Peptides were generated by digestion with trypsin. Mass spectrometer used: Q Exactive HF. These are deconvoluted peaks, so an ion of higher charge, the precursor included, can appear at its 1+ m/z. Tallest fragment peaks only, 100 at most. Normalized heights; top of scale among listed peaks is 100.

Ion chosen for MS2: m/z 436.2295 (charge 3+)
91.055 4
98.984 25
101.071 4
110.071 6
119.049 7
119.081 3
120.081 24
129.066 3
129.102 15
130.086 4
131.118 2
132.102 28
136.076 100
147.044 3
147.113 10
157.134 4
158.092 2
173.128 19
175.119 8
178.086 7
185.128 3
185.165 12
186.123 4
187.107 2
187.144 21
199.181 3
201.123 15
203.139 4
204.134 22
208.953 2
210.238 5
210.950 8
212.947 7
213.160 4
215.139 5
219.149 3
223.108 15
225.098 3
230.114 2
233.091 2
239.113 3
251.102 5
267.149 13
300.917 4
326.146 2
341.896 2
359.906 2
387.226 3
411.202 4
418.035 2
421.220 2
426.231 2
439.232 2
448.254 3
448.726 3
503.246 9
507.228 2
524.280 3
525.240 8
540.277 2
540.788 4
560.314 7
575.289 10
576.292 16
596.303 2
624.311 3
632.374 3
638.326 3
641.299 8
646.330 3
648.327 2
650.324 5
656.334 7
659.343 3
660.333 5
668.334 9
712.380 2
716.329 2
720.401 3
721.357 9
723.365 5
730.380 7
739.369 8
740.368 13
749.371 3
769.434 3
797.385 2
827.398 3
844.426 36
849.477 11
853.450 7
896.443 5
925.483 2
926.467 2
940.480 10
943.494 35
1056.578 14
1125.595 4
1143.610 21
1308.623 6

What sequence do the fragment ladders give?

Converting the precursor at m/z 436.2295 (3+) to neutral mass gives 1305.667 Da.

y series | from C-terminus | start H2O + H+ (19.018):
y1 147.113: +128.095 = K
y2 204.134: +57.021 = G
y? 503.246: +299.112 = an unresolved gap
y? 659.343: +156.097 = R
y? 730.380: +71.037 = A
y? 844.426: +114.046 = N
y? 943.494: +99.068 = V
y? 1056.578: +113.084 = L/I
y? 1143.610: +87.032 = S
Last y ion to whole peptide (MH+): 163.06 = Y

Together the steps give YSLVNAR[299.112]GK, with each open stretch written as its mass. Mass does not tell L from I, so L stands for either.

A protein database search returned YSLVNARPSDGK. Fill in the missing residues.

- PSD: calculated 299.112, observed 299.112
Total: 1305.668 Da calculated, 1305.667 Da from the precursor.

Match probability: 0.99
Explained peaks:
129.102	y1-H2O
130.086	y1-NH3
136.076	immonium Y
147.113	y1
186.123	y2-H2O
187.107	y2-NH3
204.134	y2
223.108	a2
233.091	b2-H2O
251.102	b2
503.246	y5
659.343	y6
730.380	y7
827.398	y8-NH3
844.426	y8
925.483	y9-H2O
926.467	y9-NH3
943.494	y9
1056.578	y10
1125.595	y11-H2O
1143.610	y11